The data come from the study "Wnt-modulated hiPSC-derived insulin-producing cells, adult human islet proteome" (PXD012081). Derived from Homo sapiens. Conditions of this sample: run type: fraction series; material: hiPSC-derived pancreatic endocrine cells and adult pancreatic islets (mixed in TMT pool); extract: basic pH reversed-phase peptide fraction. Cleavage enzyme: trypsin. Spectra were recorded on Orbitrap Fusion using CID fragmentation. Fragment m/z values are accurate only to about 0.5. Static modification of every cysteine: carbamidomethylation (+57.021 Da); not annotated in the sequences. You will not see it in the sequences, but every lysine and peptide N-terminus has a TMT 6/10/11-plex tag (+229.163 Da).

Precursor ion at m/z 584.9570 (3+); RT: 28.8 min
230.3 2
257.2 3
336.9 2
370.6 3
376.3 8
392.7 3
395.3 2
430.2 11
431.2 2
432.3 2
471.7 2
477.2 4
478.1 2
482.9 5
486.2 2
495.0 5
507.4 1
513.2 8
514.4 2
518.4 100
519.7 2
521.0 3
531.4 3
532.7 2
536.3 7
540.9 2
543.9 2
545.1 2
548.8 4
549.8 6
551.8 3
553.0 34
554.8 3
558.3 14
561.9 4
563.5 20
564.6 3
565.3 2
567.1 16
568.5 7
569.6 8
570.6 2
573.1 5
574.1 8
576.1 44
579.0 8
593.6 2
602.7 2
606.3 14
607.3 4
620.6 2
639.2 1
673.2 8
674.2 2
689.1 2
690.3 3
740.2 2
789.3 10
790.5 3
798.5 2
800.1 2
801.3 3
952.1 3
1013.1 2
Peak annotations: y1 (376.3), y2 (513.2), y2+i (514.4), b3 (576.1), y3 (673.2), y3+i (674.2), b4 (690.3), b5 (789.3), y4 (801.3)
Leading candidate: CGENVYQCHK (99%)
Precursor mass error: +0.2 ppm
Intensity explained: 19%
Protein's organism: Homo sapiens
Cleavage: one end was not made by the enzyme
Residues the ladder does not order: C1-E3